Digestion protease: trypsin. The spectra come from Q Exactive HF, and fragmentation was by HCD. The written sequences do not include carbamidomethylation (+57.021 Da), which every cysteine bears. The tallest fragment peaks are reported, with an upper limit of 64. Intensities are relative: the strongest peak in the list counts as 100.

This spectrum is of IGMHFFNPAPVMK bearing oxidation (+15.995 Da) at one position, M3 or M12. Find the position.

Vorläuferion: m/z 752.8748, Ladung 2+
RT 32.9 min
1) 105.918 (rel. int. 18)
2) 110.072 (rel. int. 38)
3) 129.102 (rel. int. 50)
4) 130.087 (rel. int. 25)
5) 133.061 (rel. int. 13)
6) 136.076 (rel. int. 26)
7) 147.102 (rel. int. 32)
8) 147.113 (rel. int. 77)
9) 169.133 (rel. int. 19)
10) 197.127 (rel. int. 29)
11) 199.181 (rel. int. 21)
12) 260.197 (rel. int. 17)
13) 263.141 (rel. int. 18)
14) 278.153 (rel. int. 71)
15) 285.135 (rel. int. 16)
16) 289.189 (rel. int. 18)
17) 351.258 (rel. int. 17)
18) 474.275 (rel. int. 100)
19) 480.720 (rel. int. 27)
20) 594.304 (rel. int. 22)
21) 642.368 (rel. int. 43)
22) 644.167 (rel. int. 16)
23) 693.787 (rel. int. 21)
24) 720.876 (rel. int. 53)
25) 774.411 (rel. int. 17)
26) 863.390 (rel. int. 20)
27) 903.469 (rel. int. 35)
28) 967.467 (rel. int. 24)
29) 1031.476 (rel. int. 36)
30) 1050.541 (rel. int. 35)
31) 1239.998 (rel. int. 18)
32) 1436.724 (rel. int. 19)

Judged by y2+ at 278.153, y4+ at 474.275 and y6+ at 642.368, the fit is to M3 and not to M12. Result: site M3, IGM[Oxidation]HFFNPAPVMK.

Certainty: 99%
Assignments: y1+ +K = 147.113, y2+ +M = 278.153, y4+ +PV = 474.275, y6+ +PA = 642.368, y8+ +FN = 903.469, y9+ +F = 1050.541, y10++ +H = 594.304, b7+ = 863.390, b8++ +P = 480.720, b9+ +A = 1031.476, y1-H2O+ = 129.102, y1-NH3+ = 130.087, prec-CH4SO++ = 720.876, internal PV-CO = 169.133, internal PV = 197.127, internal HF = 285.135, Imm-H = 110.072